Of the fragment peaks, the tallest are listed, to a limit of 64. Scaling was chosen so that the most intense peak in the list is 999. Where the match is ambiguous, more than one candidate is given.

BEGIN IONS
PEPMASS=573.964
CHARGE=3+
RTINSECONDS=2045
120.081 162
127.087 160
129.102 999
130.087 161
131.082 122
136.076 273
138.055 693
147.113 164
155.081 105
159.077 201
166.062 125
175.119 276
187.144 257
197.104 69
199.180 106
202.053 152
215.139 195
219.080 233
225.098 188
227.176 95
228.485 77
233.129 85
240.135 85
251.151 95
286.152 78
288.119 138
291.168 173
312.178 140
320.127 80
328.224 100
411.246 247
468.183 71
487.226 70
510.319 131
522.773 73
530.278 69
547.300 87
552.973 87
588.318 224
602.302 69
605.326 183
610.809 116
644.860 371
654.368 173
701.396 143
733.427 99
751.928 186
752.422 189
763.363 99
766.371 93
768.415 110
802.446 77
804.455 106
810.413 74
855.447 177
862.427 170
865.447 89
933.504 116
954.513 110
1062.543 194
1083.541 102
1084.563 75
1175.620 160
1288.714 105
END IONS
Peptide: TGEVLHEVSNGSVVHR (prob. 99%)
Mods: none; Chemical formula: C72H118N24O25; Cleavages seen: 12 of 15; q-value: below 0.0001; From protein: Zinc finger MYM-type protein 3 (ZMYM3, Q14202); Protein positions: 415-430; Protein's organism: Homo sapiens
Peak annotations: y1 = 175.119, y3 = 411.246, b2 = 159.077, y8 = 855.447, y6 = 654.368, y2 = 312.178, b3 = 288.119, y4 = 510.319, a2 = 131.082, y11++ = 610.809, y9 = 954.513, y7 = 768.415, y10 = 1083.541, b7 = 766.371, b8 = 865.447, y11-NH3++ = 602.302

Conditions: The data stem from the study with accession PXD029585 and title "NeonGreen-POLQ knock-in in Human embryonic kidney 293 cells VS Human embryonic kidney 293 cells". The sample was sourced from Homo sapiens. Sample details: strain: HEK-293T; material: nuclear extract; extract: mNeonGreen-Trap immunoprecipitation. Protease for the digest: trypsin. Precursors were fragmented using HCD; instrument: Orbitrap Exploris 480.